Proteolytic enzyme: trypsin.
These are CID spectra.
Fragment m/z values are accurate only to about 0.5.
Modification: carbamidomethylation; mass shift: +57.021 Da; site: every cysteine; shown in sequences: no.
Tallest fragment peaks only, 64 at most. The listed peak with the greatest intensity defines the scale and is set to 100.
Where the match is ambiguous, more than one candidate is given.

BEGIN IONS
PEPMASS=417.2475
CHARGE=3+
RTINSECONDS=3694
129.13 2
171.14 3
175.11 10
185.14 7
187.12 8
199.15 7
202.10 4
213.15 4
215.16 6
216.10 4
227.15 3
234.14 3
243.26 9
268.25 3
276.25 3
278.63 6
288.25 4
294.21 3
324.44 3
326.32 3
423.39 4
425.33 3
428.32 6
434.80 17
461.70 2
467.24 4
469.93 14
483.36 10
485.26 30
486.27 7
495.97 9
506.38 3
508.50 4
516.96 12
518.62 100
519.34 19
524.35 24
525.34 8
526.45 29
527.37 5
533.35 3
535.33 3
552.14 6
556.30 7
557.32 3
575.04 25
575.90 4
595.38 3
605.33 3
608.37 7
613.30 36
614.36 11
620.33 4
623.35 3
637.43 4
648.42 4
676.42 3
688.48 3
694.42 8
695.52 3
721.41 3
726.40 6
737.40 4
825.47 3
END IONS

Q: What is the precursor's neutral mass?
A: Neutral mass = 3 × (m/z − 1.00728) = 1248.721 Da.

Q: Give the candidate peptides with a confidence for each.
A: TPIIVIGAGGHSK
Estimated confidence: 99%
Not ruled out: -

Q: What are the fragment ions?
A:
613.30,y_7
485.26,y_5
526.45,y_11++
575.04,y_12++
524.35,b_5
469.93,y_10++
614.36,y_7 M+1
243.26,y_5++ or y_8+++
694.42,b_7
525.34,b_5 M+1
486.27,y_5 M+1
556.30,y_6
199.15,b_2
278.63,y_6++
726.40,y_8
428.32,y_4
637.43,b_6
467.24,y_5-H2O
676.42,b_7-H2O
171.14,a_2
425.33,b_4
695.52,b_7 M+1
294.21,b_3-H2O
234.14,y_2
506.38,b_5-H2O
557.32,y_6 M+1
825.47,y_9
129.13,y_1-H2O